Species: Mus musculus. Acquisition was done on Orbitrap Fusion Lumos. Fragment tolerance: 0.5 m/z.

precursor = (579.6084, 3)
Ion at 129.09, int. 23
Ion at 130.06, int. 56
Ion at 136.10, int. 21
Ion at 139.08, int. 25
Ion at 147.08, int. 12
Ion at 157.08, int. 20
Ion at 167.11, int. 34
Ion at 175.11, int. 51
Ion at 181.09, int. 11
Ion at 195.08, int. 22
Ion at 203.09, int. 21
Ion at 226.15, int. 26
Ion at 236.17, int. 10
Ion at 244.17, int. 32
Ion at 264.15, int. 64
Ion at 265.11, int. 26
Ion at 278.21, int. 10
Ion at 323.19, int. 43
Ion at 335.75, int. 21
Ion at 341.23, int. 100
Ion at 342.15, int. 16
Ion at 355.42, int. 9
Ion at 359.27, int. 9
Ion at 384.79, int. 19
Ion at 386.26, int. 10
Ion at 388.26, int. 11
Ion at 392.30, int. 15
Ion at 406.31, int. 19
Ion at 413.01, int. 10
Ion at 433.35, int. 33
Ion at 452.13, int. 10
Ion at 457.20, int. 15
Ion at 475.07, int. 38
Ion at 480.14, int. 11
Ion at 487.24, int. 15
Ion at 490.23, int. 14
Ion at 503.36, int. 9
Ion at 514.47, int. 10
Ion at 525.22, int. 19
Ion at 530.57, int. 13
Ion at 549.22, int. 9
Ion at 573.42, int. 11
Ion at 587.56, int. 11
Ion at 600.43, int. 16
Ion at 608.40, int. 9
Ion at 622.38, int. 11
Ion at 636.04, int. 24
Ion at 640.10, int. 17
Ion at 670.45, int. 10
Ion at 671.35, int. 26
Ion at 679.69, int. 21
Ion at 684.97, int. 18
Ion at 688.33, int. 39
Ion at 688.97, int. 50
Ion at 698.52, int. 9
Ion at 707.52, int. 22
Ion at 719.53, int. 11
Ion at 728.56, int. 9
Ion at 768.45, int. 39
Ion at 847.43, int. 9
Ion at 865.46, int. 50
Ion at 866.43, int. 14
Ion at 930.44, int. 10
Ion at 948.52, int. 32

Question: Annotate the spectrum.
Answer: 157.08 (y1-H2O) | 167.11 (b2-H3PO4) | 175.11 (y1) | 244.17 (y5²⁺ or y2-H2O) | 264.15 (b3-H3PO4) | 359.27 (y3) | 487.24 (y5) | 600.43 (y6) | 640.10 (y12²⁺) | 688.33 (y13²⁺)

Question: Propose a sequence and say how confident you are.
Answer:
* S[Phospho]PPPPTHNTQLGAPSR (probable, 95%)

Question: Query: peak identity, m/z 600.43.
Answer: Peak at m/z 600.43, assigned y6: the last 6 residues (LGAPSR), charge 1+.

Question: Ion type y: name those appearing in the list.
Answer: y1, y3, y5, y6, y12 and y13.

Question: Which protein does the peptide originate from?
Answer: Myocyte-specific enhancer factor 2D (Mef2d, Q63943), residues 251 to 266.